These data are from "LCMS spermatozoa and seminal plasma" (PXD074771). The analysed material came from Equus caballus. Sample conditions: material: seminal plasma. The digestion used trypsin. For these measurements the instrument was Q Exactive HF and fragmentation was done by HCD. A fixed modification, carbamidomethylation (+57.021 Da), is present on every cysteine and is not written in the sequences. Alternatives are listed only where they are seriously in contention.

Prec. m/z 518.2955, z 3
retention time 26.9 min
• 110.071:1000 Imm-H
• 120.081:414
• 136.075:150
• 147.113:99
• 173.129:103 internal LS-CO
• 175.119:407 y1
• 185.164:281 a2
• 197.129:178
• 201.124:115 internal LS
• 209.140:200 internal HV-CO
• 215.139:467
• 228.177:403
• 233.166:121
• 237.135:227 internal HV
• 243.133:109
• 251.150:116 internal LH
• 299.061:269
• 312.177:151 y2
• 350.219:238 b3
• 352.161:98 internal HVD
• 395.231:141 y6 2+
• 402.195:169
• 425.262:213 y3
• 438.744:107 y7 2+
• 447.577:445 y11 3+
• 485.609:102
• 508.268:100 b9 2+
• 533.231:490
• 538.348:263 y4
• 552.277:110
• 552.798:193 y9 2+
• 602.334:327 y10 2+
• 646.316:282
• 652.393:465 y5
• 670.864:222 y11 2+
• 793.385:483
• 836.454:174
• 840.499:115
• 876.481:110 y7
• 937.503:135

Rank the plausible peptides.
VLHVDLSHNLIHR (prob. 0.99)